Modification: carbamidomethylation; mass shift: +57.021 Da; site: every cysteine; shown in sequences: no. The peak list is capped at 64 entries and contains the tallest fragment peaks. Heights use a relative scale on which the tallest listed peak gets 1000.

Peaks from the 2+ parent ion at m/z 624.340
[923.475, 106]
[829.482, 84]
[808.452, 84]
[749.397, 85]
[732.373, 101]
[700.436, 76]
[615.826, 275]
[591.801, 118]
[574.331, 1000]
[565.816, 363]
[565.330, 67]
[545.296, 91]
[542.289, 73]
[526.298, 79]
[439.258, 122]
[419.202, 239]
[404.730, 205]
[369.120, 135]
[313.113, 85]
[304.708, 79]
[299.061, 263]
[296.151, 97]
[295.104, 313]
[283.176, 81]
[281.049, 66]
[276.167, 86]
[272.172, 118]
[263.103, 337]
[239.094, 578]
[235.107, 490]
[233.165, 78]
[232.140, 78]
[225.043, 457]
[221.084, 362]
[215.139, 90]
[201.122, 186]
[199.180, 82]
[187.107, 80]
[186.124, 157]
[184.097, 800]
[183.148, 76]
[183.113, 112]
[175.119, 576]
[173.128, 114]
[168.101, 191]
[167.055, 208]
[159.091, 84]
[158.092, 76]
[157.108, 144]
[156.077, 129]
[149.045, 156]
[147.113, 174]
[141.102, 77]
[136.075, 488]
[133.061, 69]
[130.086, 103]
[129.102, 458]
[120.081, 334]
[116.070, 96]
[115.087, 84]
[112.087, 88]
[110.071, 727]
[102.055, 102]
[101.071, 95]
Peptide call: RFDEAIK[Succinyl]LR
P(correct): 90%
Runners-up: none in contention
Modifications: succinylation on K7
Elemental formula: C55H90N16O17
Calculated monoisotopic mass: 1246.6670 Da
Organism: Mus musculus
Annotation: 102.055 -> imm E, 112.087 -> imm R-NH3, 120.081 -> imm F, 157.108 -> y1-H2O, 158.092 -> y1-NH3, 175.119 -> y1, 419.202 -> b3, 615.826 -> prec-NH3^2+, 700.436 -> y5, 732.373 -> b6, 829.482 -> y6

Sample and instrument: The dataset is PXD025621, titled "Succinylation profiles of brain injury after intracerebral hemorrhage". The biological source of the sample is Mus musculus. Sample details: strain: C57BL/6; material: brain tissue; treatment: sham (saline injection); time: 3 days after surgery; extract: succinyllysine-enriched peptides. Enzyme used for proteolysis: trypsin. Run on Q Exactive HF, fragmented with HCD.